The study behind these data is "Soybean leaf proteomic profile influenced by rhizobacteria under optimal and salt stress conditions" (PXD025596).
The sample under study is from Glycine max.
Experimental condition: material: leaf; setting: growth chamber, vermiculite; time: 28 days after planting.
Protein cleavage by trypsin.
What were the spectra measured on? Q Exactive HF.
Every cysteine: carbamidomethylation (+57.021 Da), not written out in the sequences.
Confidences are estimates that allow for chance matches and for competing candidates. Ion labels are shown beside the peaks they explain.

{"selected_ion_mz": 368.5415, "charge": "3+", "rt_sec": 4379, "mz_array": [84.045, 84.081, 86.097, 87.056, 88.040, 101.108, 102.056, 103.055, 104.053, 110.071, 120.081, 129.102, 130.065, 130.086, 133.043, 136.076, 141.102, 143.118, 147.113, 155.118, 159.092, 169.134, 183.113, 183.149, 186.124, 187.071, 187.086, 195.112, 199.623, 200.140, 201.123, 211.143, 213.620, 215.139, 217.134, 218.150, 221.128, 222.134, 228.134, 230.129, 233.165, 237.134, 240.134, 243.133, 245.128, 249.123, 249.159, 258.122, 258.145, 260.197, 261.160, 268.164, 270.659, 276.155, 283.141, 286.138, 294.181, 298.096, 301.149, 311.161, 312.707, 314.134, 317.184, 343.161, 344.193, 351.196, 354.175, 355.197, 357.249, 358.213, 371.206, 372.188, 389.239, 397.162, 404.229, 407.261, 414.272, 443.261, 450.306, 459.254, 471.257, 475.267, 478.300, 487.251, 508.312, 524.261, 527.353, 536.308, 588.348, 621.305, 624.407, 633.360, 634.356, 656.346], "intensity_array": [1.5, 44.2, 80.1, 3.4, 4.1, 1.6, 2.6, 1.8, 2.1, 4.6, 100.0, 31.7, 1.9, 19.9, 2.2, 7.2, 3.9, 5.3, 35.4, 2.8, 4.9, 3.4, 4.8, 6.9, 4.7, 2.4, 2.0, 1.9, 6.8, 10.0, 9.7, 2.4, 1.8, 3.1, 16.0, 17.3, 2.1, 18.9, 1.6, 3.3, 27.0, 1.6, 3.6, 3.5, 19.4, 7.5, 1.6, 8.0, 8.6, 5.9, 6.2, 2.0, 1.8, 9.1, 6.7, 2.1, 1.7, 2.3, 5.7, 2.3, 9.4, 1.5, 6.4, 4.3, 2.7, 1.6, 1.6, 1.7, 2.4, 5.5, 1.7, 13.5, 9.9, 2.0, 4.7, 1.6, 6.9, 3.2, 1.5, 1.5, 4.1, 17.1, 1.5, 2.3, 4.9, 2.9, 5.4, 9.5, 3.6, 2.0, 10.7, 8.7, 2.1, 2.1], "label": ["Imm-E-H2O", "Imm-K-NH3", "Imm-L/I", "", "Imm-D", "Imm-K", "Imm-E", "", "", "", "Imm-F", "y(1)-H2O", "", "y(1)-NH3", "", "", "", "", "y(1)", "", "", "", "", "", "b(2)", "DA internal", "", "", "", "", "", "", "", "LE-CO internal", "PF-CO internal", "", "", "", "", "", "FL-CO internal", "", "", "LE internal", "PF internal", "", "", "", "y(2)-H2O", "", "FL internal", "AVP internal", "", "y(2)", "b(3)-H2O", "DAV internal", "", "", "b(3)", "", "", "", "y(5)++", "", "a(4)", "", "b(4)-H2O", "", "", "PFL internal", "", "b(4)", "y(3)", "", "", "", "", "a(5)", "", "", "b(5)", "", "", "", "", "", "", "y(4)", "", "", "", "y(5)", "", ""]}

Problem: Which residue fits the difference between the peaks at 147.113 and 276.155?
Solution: The gap is 129.042, which matches glutamate (E), residue mass 129.043.

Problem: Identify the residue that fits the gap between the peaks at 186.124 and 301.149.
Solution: The difference is 115.025, which corresponds to aspartate (D), residue mass 115.027.

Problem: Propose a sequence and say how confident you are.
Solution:
1) GKDAVPFLEK, probability 99%

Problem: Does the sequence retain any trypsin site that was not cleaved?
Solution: 1 found, after K2.

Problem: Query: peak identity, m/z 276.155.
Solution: m/z 276.155 is assigned as y(2), that is, the last 2 residues (EK), charge 1+.

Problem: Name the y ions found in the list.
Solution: y1, y2, y3, y4 and y5.